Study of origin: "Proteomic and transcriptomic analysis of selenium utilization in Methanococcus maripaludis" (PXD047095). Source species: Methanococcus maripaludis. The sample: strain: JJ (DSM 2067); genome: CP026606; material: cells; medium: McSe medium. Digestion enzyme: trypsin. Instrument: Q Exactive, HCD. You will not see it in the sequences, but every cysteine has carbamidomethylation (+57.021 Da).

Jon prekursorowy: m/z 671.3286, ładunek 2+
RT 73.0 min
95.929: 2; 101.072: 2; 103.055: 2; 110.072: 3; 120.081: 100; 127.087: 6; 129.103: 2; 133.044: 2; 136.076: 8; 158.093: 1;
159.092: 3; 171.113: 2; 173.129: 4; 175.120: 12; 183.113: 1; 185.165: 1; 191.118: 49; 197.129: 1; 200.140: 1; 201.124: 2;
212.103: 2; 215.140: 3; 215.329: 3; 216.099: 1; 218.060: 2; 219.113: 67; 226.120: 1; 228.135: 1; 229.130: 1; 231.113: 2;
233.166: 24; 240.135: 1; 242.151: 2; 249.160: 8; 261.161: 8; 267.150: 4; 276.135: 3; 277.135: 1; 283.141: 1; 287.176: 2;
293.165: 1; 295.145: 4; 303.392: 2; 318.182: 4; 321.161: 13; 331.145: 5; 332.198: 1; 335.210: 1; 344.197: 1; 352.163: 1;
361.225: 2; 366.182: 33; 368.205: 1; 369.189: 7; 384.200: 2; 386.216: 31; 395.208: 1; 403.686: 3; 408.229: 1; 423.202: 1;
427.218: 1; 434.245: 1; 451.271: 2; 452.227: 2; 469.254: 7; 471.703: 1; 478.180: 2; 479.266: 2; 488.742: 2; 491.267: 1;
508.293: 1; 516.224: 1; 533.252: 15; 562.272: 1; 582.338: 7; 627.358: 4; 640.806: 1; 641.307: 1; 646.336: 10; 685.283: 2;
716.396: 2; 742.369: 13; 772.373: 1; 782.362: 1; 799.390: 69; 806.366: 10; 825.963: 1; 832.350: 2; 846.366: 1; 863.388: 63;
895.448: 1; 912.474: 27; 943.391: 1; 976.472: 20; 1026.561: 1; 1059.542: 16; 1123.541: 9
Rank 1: AFFLGCIM[+15.9949]PNR (prob. 0.99)
Chemical formula: C60H92N16O15S2
Monoisotopic mass: 1340.6369 Da
From protein: H(2)/formate:CoB-CoM heterodisulfide,ferredoxin reductase subunit B2 (hdrB2, Q6LYD8)
Protein positions: 4-14
Species: Methanococcus maripaludis
Residues the ladder does not order: A1-F2, P9-N10
Peak identities:
- 120.081: imm F
- 133.044: imm C(cam)
- 158.093: y(1)-NH3
- 171.113: int. LG
- 175.120: y(1)
- 191.118: a(2)
- 212.103: int. PN
- 218.060: int. GC
- 219.113: b(2)
- 233.166: int. FL-CO
- 261.161: int. FL
- 267.150: int. FF-CO
- 295.145: int. FF
- 318.182: int. FLG
- 331.145: int. LGC
- 366.182: b(3)
- 368.205: y(3)-H2O
- 369.189: y(3)-NH3
- 386.216: y(3)
- 403.686: y(6)^2+
- 408.229: int. FFL
- 451.271: a(4)
- 469.254: y(4)-CH4SO
- 478.180: int. GCIM[+15.9949]
- 479.266: b(4)
- 488.742: y(8)^2+
- 516.224: y(4)-NH3
- 533.252: y(4)
- 562.272: y(9)^2+
- 582.338: y(5)-CH4SO
- 646.336: y(5)
- 742.369: y(6)-CH4SO
- 799.390: y(7)-CH4SO
- 806.366: y(6)
- 846.366: y(7)-NH3
- 863.388: y(7)
- 912.474: y(8)-CH4SO
- 976.472: y(8)
- 1059.542: y(9)-CH4SO
- 1123.541: y(9)